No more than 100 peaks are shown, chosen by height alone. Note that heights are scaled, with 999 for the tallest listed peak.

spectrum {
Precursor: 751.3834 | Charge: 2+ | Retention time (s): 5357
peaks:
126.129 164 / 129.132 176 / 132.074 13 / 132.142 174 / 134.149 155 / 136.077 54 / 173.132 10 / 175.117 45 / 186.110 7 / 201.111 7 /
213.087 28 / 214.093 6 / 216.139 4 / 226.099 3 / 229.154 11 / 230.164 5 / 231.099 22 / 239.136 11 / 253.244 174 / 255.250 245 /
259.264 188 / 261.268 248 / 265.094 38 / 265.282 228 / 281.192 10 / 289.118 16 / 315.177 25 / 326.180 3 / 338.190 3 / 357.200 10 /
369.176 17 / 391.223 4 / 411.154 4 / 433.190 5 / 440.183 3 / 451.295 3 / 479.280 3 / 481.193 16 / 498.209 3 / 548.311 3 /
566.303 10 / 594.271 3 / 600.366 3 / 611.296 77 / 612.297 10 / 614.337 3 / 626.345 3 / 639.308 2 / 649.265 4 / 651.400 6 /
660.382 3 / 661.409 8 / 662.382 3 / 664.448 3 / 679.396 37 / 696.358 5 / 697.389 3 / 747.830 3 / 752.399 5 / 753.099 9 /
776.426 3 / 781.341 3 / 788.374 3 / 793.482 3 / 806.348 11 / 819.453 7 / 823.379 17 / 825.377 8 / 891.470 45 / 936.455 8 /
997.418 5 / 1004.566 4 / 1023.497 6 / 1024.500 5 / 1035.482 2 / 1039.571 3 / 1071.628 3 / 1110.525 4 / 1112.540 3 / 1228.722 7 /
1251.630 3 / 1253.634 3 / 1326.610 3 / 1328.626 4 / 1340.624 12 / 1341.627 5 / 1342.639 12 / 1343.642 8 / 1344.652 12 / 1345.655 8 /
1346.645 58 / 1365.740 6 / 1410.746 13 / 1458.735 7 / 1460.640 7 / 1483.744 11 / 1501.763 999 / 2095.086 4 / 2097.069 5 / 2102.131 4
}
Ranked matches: {"(+304.21)-SSSLPDIC(+57.02)YR": "75%"}
Fragment annotation: reporter ion = 126.129, reporter ion = 129.132, reporter ion = 132.142, reporter ion = 134.149, imm. Y = 136.077, y1 = 175.117, b2 = 479.280, y3-17 = 481.193, y3 = 498.209, b3 = 566.303, y4-17 = 594.271, y4 = 611.296, y4 isotope = 612.297, a4 = 651.400, b4 = 679.396, y6-17 = 806.348, y6 = 823.379, b6 = 891.470, y7 = 936.455, b7 = 1004.566, y8 = 1023.497, y8 isotope = 1024.500, y9 = 1110.525, precursor = 1501.763

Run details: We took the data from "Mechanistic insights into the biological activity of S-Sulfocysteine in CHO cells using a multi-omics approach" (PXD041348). Origin (species): Cricetulus griseus. The sample: run type: fraction series; strain: CHO-K1 GS; material: cells; extract: tryptic peptides, high pH reversed-phase fraction; fraction: fraction 2. Digestion was done with trypsin. Which instrument? timsTOF Pro.